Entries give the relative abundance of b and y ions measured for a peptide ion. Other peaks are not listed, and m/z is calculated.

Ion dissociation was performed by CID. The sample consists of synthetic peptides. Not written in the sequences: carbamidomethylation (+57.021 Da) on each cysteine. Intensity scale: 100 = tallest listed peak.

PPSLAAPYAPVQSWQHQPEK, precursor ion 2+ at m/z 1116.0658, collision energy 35
373.208 9 y3
395.229 8 b4
466.266 15 b5
501.267 3 y4
537.303 37 b6
634.356 1 b7
638.326 9 y5
682.341 3 y11²⁺
717.860 1 y12²⁺
766.384 4 y6
797.419 13 b8
799.392 1 y13²⁺
847.918 18 y14²⁺
865.936 11 b16²⁺
868.456 30 b9
883.436 8 y15²⁺
918.955 1 y16²⁺
929.965 91 b17²⁺
952.464 7 y7
965.509 2 b10
975.497 3 y17²⁺
978.492 1 b18²⁺
1019.013 27 y18²⁺
1039.496 11 y8
1043.013 20 b19²⁺
1064.578 6 b11
1067.539 11 y19²⁺
1167.554 4 y9
1192.636 6 b12
1266.623 5 y10
1279.668 3 b13
1363.675 66 y11
1434.712 17 y12
1465.747 4 b14
1593.806 9 b15
1597.776 7 y13
1694.828 100 y14
1730.865 14 b16
1765.866 16 y15
1836.903 4 y16
1858.923 14 b17
1949.987 1 y17

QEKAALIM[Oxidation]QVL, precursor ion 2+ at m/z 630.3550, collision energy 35
231.170 2 y2
258.108 2 b2
321.184 1 b6²⁺
359.229 6 y3
386.203 2 b3
451.244 5 b8²⁺
457.241 4 b4
501.804 3 y9²⁺
506.264 66 y4
515.273 24 b9²⁺
528.278 9 b5
564.808 100 b10²⁺
566.326 1 y10²⁺
619.348 11 y5
641.362 8 b6
732.432 9 y6
754.446 27 b7
803.470 3 y7
874.507 3 y8
901.481 9 b8
1002.602 4 y9
1029.540 6 b9
1128.608 1 b10
1131.644 1 y10

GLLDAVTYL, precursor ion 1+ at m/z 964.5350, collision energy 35
284.197 1 b3
295.165 1 y2
396.213 1 y3
399.224 3 b4
470.261 7 b5
495.281 2 y4
566.318 1 y5
569.329 27 b6
670.377 64 b7
681.345 1 y6
794.429 1 y7
833.440 100 b8
907.513 1 y8

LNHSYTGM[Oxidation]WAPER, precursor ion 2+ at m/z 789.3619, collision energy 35
228.134 1 b2
304.162 1 y2
365.193 8 b3
387.182 2 b7²⁺
401.214 43 y3
403.187 1 y6²⁺
431.697 2 y7²⁺
452.225 7 b4
472.251 17 y4
482.221 3 y8²⁺
553.740 6 b9²⁺
589.258 1 b10²⁺
615.289 12 b5
658.331 15 y5
675.798 100 y11²⁺
702.306 5 b12²⁺
716.336 25 b6
732.820 12 y12²⁺
773.358 13 b7
805.366 7 y6
862.388 21 y7
920.393 8 b8
963.435 31 y8
1106.472 11 b9
1126.499 24 y9
1177.510 37 b10
1213.531 38 y10
1350.590 2 y11
1464.632 1 y12

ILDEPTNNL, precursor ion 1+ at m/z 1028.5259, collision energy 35
342.202 1 b3
360.188 1 y3
461.235 1 y4
471.245 3 b4
558.288 100 y5
568.298 1 b5
669.345 6 b6
687.331 8 y6
783.388 14 b7
802.358 6 y7
897.431 22 b8
915.442 3 y8

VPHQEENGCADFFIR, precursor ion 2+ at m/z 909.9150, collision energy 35
288.203 1 y2
334.187 1 b3
435.271 1 y3
446.201 1 b8²⁺
462.246 1 b4
493.232 1 y8²⁺
526.217 1 b9²⁺
550.253 1 y9²⁺
582.340 8 y4
591.289 1 b5
679.296 1 y11²⁺
692.783 1 b12²⁺
697.367 1 y5
720.331 1 b6
743.325 1 y12²⁺
766.317 1 b13²⁺
768.404 1 y6
811.854 100 y13²⁺
834.374 1 b7
860.381 9 y14²⁺
891.396 1 b8
928.435 1 y7
985.456 2 y8
1051.426 1 b9
1099.499 3 y9
1122.463 1 b10
1228.542 3 y10
1237.490 3 b11
1357.584 5 y11
1384.559 1 b12
1485.643 2 y12
1531.627 1 b13
1622.702 1 y13
1644.711 1 b14
1719.754 1 y14

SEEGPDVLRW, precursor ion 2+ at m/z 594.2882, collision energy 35
205.097 18 y1
217.082 41 b2
346.124 22 b3
361.198 68 y2
393.219 9 y6²⁺
403.146 16 b4
421.730 3 y7²⁺
474.282 100 y3
486.251 62 y8²⁺
492.243 20 b9²⁺
500.199 1 b5
550.772 3 y9²⁺
573.351 18 y4
615.226 7 b6
688.378 4 y5
714.294 23 b7
785.430 67 y6
827.378 21 b8
842.452 93 y7
971.495 58 y8
983.479 53 b9
1100.537 1 y9